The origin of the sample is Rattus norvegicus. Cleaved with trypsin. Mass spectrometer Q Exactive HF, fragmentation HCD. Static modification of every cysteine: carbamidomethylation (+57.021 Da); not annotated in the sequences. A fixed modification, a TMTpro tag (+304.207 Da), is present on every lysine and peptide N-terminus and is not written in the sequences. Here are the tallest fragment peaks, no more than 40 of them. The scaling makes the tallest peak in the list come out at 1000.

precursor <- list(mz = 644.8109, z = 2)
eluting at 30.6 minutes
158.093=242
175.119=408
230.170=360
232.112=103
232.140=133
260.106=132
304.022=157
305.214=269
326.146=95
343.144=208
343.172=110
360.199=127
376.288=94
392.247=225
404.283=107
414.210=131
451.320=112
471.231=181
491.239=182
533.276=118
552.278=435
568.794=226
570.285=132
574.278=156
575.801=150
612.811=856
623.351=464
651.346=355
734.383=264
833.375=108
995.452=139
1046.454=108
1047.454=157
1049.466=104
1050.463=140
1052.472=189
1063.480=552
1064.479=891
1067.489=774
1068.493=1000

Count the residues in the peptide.
8 residues in total.

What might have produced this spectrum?
- SCVM(+15.99)MQGR [90%]
- SCVMM(+15.99)QGR [5%]
The doubt is over which residue is modified.

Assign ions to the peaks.
158.093 [y1-NH3] | 175.119 [y1] | 232.140 [y2] | 305.214 [tag ion] | 343.172 [y3-NH3] | 360.199 [y3] | 392.247 [b1] | 491.239 [y4] | 552.278 [b2] | 574.278 [y5-CH4SO] | 612.811 [parent-CH4SO(2+)] | 623.351 [a3] | 651.346 [b3] | 734.383 [b4-CH4SO] | 833.375 [y7-CH4SO]

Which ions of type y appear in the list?
y1, y2, y3 and y4.

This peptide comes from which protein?
Purine nucleoside phosphorylase (Pnp, P85973), residues 77 to 84.

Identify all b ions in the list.
b1, b2 and b3.

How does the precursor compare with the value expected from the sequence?
A theoretical m/z of 644.8102 puts the error at +1.1 ppm.